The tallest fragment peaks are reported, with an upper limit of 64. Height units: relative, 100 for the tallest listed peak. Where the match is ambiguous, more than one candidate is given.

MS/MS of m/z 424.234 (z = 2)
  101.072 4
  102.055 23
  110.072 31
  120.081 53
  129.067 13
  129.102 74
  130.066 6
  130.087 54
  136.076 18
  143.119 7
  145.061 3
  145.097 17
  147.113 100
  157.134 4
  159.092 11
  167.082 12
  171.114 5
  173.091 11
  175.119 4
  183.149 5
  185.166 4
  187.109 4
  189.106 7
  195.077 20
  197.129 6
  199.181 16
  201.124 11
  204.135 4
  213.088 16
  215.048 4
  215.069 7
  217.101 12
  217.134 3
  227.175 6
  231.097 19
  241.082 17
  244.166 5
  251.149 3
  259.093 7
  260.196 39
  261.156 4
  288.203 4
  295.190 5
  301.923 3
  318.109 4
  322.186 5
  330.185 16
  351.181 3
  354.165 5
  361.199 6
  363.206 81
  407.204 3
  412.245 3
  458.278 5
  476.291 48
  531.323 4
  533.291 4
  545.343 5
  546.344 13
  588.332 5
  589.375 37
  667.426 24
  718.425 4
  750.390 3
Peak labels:
147.11: y1 +K
260.20: y2 +L
363.21: y3 +C
476.29: y4 +L
589.38: y5 +L
295.19: y5(2+)
718.43: y6 +E
259.09: b2 +EE
129.10: y1-H2O
130.09: y1-NH3
458.28: y4-H2O
241.08: b2-H2O
354.17: b3-H2O
102.06: a1
231.10: a2
189.11: LC-CO internal
199.18: LL-CO internal
217.10: LC internal
227.18: LL internal
330.19: LLC internal
Sequence: EELLCLK
Conf.: low
Other contenders: EELICLK, low
These differ only by I and L, which have the same mass.
Precursor neutral mass: 846.453 Da

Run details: The biological source of the sample is Mus musculus. Sample details: strain: C57BL/10J; extract: SDS lysate, MED FASP LysC and trypsin digest. The enzyme used for digestion was trypsin. Recorded with HCD fragmentation (instrument: Q Exactive HF).